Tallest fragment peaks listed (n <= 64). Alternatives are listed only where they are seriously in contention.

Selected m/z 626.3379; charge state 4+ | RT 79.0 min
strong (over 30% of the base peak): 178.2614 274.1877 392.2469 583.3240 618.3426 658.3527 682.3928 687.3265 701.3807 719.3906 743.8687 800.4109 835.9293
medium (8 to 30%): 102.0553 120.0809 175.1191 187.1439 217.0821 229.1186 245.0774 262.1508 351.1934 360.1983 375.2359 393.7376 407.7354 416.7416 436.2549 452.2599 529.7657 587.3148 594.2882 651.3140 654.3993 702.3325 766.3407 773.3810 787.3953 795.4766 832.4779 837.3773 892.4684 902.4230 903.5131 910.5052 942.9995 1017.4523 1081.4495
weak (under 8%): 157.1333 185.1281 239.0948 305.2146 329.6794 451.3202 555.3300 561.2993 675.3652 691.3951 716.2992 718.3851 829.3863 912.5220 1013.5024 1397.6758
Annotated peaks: 102.0553 -> imm. E, 157.1333 -> int(IA-CO), 175.1191 -> y1, 185.1281 -> int(IA), 217.0821 -> int(DE-CO), 229.1186 -> int(EV), 245.0774 -> int(DE), 274.1877 -> y2, 305.2146 -> intact tag, 329.6794 -> y6²⁺, 392.2469 -> b1, 529.7657 -> y9²⁺, 561.2993 -> y5, 594.2882 -> y10²⁺, 618.3426 -> b3, 658.3527 -> y6, 687.3265 -> y11²⁺, 691.3951 -> a4, 701.3807 -> b4-H2O, 719.3906 -> b4, 743.8687 -> y12²⁺, 787.3953 -> y7, 800.4109 -> y13²⁺, 832.4779 -> b5, 835.9293 -> y14²⁺, 892.4684 -> y15²⁺, 902.4230 -> y8, 903.5131 -> b6, 942.9995 -> y16²⁺
Best match: [TMTpro]-SPETIALIWERDEPGTEVR - 99%
Chemical formula: C104[13C]7H177N27[15N]2O36 | Precursor mass error: +5.5 ppm | Bond coverage: 15 of 18 | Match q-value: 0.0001 | Source protein: Acetyl-coenzyme A synthetase 2-like, mitochondrial (Acss1, Q99NB1) | Location: 115-133 | Order not fixed by the main ion series: P2-E3, G15-E17
Probably mixed in: [TMTpro]-MFVLDEADEM[Oxidation]LSR/3 at m/z 625.98, with 262.1508 -> y2, 375.2359 -> y3, 583.3240 -> b2, 651.3140 -> y5, 682.3928 -> b3, 766.3407 -> y6, 795.4766 -> b4, 837.3773 -> y7, 910.5052 -> b5, 1081.4495 -> y9

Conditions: The material is from Mus musculus. Digestion of the proteins employed trypsin. Data were collected with HCD fragmentation on Orbitrap Fusion Lumos.